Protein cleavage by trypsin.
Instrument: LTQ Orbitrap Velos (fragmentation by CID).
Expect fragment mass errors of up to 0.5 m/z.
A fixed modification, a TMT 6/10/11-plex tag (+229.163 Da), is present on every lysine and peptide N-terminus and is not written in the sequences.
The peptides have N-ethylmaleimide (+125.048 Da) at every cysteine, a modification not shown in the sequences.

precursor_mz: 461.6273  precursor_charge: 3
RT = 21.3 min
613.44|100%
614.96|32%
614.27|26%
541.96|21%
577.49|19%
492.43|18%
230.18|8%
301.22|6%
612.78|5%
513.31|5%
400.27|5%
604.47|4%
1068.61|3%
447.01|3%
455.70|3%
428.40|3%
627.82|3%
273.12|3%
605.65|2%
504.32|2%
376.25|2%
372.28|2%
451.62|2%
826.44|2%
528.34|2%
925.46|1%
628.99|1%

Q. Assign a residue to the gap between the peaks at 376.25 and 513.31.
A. They sit 137.06 apart, and that matches histidine (H) (residue mass 137.06).

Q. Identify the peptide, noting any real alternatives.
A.
#1 AVGRGLSHK | very strong, 99%

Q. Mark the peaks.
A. a(1) at 273.12; b(1) at 301.22; a(2) at 372.28; y(1) at 376.25; b(2) at 400.27; y(7)^2+ at 492.43; y(2) at 513.31; y(8)^2+ at 541.96; b(4) at 613.44; b(4) M+1 at 614.27

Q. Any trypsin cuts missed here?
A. Yes, 1: after R4.